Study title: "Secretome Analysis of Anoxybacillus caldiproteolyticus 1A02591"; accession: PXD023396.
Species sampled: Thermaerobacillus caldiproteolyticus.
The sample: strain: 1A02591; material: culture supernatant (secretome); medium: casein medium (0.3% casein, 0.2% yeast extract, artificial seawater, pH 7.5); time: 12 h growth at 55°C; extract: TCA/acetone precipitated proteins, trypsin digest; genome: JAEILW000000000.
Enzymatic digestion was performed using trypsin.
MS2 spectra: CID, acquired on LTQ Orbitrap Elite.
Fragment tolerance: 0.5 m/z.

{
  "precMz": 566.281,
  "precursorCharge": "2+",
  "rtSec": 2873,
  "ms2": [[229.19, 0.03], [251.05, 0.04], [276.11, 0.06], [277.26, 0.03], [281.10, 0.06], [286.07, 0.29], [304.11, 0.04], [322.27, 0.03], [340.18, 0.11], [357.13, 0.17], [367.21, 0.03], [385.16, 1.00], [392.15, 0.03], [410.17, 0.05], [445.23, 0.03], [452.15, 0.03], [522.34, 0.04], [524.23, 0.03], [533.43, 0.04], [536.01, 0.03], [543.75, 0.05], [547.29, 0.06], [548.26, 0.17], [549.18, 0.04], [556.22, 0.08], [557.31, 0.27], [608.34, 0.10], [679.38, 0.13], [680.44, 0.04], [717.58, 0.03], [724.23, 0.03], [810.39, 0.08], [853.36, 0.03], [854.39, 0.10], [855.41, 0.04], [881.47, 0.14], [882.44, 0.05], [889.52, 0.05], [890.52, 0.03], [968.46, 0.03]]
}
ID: YSAMAYQVAK
Posterior probability: 99%
Close rivals: none
Modifications: none; Chemical formula: C51H78N12O15S; Share of listed intensity explained: 29%; Protein match: Probable butyrate kinase (buk, A0A7V9Z3I8); Residues: 279-288; Organism: Thermaerobacillus caldiproteolyticus; Cleavage: one end was not made by the enzyme
Interpreted peaks:
- 557.31: p-H2O^2
- 881.47: y8
- 679.38: y6
- 340.18: y6^2
- 608.34: y5
- 810.39: y7
- 882.44: y8+i
- 680.44: y6+i
- 304.11: b3-H2O
- 251.05: b2
- 524.23: b5
- 322.27: b3
- 445.23: y4